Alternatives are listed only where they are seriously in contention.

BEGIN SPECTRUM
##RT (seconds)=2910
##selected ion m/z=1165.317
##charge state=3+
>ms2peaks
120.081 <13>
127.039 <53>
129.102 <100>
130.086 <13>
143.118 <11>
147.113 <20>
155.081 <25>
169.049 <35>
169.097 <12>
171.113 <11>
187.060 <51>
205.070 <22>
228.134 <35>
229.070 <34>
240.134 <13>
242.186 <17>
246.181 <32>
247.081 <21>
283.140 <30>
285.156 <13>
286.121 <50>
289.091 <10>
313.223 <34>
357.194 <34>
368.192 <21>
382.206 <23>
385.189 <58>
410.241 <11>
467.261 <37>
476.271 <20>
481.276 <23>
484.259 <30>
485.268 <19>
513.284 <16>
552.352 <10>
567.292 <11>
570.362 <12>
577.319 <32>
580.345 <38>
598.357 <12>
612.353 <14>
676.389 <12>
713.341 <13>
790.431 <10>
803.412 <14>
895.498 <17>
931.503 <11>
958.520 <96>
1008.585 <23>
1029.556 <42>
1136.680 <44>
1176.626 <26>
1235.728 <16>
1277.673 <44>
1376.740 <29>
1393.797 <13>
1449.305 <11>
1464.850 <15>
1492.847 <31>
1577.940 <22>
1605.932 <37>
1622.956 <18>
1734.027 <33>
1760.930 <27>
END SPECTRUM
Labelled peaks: y1 = 147.11, y2 = 246.18, y4 = 476.27, y5 = 577.32, y6 = 676.39, y7 = 790.43, y9 = 958.52, y10 = 1029.56, y11 = 1176.63, y12 = 1277.67, y13 = 1376.74, y17 = 1760.93, b2 = 171.11, b3 = 228.13, b7 = 598.36, b16 = 1492.85, b17 = 1605.93, b18 = 1734.03, y1-H2O = 129.10, y1-NH3 = 130.09, b6-H2O = 481.28, b7-H2O = 580.35, a2 = 143.12, a7 = 570.36, a16 = 1464.85, a17 = 1577.94, internal-PG = 155.08, internal-AP = 169.10, internal-APA = 240.13, internal-IK = 242.19, internal-PAN = 283.14, internal-ANV = 285.16, internal-PGM = 286.12, internal-PANV = 382.21, internal-PGMV = 385.19, internal-PGMVV = 484.26, imm F = 120.08
Proposed sequence: IGGIGTVPVGRVETGVIKPGMVVTFAPANVTTEVK [0.99]
Mods: none | Formula: C157H265N41O46S | Monoisotopic mass: 3492.9378 Da | Backbone bonds with an ion: 17 of 34 | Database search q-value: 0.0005 | Observed mass: 3492.929 Da

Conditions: Proteins were subjected to digestion with trypsin. MS instrument: Q Exactive | fragmentation: HCD.